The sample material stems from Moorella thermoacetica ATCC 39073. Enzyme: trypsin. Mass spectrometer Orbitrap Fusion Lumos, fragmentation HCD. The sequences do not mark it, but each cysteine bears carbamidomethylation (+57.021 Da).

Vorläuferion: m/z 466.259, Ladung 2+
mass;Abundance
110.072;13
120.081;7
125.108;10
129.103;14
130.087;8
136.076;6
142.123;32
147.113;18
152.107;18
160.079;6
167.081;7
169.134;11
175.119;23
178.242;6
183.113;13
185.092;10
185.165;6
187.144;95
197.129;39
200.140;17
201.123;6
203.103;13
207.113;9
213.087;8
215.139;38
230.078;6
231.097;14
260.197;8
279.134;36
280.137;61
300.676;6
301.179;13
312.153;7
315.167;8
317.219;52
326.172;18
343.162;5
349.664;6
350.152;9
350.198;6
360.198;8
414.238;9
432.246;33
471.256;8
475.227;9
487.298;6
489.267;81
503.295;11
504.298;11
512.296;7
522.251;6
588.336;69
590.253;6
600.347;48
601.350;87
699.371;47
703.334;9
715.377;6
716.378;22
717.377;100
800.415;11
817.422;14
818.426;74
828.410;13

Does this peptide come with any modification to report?
Reportable modification: yes; deamidation on N6.

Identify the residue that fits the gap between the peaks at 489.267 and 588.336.
The residue matching the gap of 99.069 is valine (V), residue mass 99.068.

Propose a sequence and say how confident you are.
LTEVGN(+0.98)GLK
Confidence in the match: very high

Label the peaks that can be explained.
y1-H2O+ at 129.103, y1-NH3+ at 130.087, y1+ at 147.113, a2+ at 187.144, b2-H2O+ at 197.129, int(TE-CO) at 203.103, int(TE-H2O) at 213.087, b2+ at 215.139, int(GN(+0.98)G) at 230.078, int(TE) at 231.097, y2+ at 260.197, y3+ at 317.219, b3-H2O+ at 326.172, int(GN(+0.98)GL) at 343.162, y4-H2O+ at 414.238, y4+ at 432.246, y5+ at 489.267, y6+ at 588.336, y7-H2O+ at 699.371, y7+ at 717.377, y8-H2O+ at 800.415, y8+ at 818.426

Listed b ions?
b2.

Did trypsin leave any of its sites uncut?
No site was missed.

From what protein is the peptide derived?
Chemotaxis protein CheA (Moth_0742, Q2RKH9), residues 312 to 320 (not unique: other genes encoding it, 1).